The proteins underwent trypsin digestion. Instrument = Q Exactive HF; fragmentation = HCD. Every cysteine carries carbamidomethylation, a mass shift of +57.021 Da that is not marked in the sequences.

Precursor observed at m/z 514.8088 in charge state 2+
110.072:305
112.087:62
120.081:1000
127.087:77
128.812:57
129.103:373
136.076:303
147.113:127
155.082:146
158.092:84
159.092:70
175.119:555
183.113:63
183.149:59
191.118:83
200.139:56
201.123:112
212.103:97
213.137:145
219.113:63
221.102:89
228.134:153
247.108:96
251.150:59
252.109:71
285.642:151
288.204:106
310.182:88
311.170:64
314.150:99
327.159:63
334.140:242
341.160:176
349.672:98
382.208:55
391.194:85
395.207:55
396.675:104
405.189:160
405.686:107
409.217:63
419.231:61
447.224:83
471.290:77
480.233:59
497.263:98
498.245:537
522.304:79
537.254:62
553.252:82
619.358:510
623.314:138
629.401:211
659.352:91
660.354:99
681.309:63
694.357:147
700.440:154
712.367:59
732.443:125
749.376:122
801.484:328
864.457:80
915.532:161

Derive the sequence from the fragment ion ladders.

Precursor at m/z 514.8088 and 2+, hence neutral mass 1027.603 Da.

Series: y; read from: C-terminus; start: water plus a proton (19.018):
y1 175.119: +156.101 = R
y2 288.204: +113.085 = L/I
y? 629.401: +341.197 = a gap (residues unknown)
y? 700.440: +71.039 = A
y? 801.484: +101.044 = T
y? 915.532: +114.048 = N
Intact peptide (MH+) less the final y ion: 113.08 = L/I

The steps fix LNTA<341.197>LR, where a mass stands for residues that they leave open. Any L could be I.

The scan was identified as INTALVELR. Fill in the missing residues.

LVE weighs 341.195, for the gap of 341.197.
The peptide's calculated mass is 1027.603 Da.

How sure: 0.99
Marked peaks: 175.119 = y1, 801.484 = y7, 629.401 = y5, 915.532 = y8, 700.440 = y6, 228.134 = b2, 288.204 = y2, 158.092 = y1-NH3, 311.170 = b3-H2O, 112.087 = imm(R-NH3), 200.139 = a2, 382.208 = b4-H2O